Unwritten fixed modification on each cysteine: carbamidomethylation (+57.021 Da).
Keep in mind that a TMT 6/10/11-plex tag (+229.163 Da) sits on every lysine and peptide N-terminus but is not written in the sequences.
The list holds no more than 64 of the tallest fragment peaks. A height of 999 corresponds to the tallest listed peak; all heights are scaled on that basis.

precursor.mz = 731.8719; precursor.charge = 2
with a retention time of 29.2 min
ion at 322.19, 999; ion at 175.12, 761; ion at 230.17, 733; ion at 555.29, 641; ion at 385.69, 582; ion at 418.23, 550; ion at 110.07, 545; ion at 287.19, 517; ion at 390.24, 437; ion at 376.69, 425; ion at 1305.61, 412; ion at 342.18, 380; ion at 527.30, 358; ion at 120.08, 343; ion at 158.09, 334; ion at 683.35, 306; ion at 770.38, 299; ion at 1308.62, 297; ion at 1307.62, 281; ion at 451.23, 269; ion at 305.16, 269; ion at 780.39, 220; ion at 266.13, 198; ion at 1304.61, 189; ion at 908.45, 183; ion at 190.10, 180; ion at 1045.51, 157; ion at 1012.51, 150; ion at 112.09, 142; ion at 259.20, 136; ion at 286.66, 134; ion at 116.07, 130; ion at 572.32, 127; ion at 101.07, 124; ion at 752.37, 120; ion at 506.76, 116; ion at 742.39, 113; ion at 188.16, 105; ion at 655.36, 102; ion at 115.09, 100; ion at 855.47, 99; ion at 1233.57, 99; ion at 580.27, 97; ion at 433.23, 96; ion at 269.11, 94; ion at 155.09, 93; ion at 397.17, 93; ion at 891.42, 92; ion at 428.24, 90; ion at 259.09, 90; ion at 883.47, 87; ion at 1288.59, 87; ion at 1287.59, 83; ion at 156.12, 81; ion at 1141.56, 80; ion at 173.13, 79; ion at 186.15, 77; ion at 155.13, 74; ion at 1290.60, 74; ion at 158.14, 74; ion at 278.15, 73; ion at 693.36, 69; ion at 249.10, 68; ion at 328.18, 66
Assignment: GMHQSIEEFR
Confidence: near certain, 99%
Modified residues: only the fixed ones | Monoisotopic mass: 1461.7237 Da | Mass error: +3.8 ppm | Matched intensity: 76% | Backbone bonds with an ion: 9 of 9 | From protein: Plectin (Plec, Q9QXS1)
Assigned peaks: y1 = 175.12, y2 = 322.19, y3 = 451.23, y4 = 580.27, y5 = 693.36, y6 = 780.39, y7 = 908.45, y8 = 1045.51, b1 = 287.19, b2 = 418.23, b3 = 555.29, b4 = 683.35, b5 = 770.38, b5++ = 385.69, b6 = 883.47, b7 = 1012.51, b7++ = 506.76, b8 = 1141.56, y1-NH3 = 158.09, y2-NH3 = 305.16, y7-NH3 = 891.42, b5-H2O = 752.37, b5-H2O++ = 376.69, b6-H2O++ = 433.23, a1 = 259.20, a2 = 390.24, a3 = 527.30, a4 = 655.36, a5 = 742.39, a6 = 855.47, EE internal = 259.09, HQ internal = 266.13, MH internal = 269.11, MHQ internal = 397.17, immonium Q = 101.07, immonium H = 110.07, immonium R-NH3 = 112.09, immonium F = 120.08, cleaved tag = 230.17

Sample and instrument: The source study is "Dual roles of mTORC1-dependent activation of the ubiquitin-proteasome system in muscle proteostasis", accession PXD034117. The sample was sourced from Mus musculus. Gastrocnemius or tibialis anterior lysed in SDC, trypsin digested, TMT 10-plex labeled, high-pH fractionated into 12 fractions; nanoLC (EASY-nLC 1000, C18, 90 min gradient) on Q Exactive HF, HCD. The sample: material: skeletal muscle. The protease used was trypsin. Instrument used: Q Exactive HF.